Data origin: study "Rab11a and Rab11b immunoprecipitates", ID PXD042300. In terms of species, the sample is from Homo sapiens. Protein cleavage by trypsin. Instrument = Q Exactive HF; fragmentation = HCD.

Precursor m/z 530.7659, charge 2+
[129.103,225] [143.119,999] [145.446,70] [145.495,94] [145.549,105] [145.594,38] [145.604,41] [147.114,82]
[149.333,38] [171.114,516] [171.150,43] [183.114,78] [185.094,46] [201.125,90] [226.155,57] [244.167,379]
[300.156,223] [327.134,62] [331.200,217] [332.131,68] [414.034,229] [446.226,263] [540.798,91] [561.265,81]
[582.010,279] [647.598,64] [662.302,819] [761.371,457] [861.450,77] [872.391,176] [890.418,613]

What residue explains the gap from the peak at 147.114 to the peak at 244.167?
The gap equals 97.053 and corresponds to proline (P), which has a residue mass of 97.053.

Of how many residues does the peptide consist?
It has 10 residues.

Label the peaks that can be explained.
m/z 147.114: y1 +K
m/z 244.167: y2 +P
m/z 331.200: y3 +S
m/z 446.226: y4 +D
m/z 662.302: y6 +TD
m/z 761.371: y7 +V
m/z 890.418: y8 +E
m/z 171.114: b2 +GL
m/z 300.156: b3 +E
m/z 129.103: y1-H2O
m/z 226.155: y2-H2O
m/z 143.119: a2
m/z 183.114: internal VT-H2O
m/z 185.094: internal SP
m/z 201.125: internal VT

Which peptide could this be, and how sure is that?
GLEVTDDSPK
Confidence: 99%
Also possible: none close